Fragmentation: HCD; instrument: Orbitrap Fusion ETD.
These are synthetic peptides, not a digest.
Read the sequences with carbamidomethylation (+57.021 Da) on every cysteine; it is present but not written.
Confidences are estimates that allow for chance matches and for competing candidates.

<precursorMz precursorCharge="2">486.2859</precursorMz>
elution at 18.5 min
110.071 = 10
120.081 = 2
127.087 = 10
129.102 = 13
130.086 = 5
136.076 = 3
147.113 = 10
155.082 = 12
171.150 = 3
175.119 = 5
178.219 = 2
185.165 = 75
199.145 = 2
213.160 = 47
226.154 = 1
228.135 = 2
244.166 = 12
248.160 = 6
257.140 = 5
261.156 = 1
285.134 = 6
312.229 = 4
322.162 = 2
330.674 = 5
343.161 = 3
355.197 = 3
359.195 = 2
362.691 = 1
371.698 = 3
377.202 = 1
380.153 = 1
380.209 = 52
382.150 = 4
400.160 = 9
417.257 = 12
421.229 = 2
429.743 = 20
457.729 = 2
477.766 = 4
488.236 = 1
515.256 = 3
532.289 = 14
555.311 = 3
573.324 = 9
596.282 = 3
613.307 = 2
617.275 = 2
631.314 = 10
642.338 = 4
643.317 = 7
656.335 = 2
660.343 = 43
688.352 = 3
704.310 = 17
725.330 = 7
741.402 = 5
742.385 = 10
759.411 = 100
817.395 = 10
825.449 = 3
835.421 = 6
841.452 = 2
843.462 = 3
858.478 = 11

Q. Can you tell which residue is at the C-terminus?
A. Lysine, written K.

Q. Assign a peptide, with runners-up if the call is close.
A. LVVQDRNK (confidence 99%)

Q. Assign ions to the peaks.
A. 759.41 = y6+, 185.17 = a2+, 380.21 = y6++, 213.16 = b2+, 660.34 = y5+, 429.74 = y7++, 532.29 = y4+, 129.10 = y1-H2O+, 417.26 = y3+, 858.48 = y7+, 147.11 = y1+, 742.39 = y6-NH3+, 643.32 = y5-NH3+, 741.40 = y6-H2O+, 130.09 = y1-NH3+, 330.67 = y5++, 642.34 = y5-H2O+, 312.23 = b3+, 171.15 = int VV-CO, 371.70 = y6-NH3++, 343.16 = int VQD, 555.31 = b5+, 515.26 = y4-NH3+, 228.14 = int VQ, 322.16 = y5-NH3++, 841.45 = y7-NH3+, 421.23 = y7-NH3++, 199.15 = int VV, 261.16 = y2+

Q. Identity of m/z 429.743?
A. The peak at m/z 429.743 is the ion y7++, which here means the last 7 residues (VVQDRNK), charge 2+.

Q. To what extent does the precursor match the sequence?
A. The calculated m/z is 486.2853, so the error is +1.3 ppm.

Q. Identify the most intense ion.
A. m/z: 759.411 | Ion: y6+ | Description: the last 6 residues (VQDRNK), charge 1+

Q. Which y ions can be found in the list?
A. y1, y2, y3, y4, y5, y6 and y7.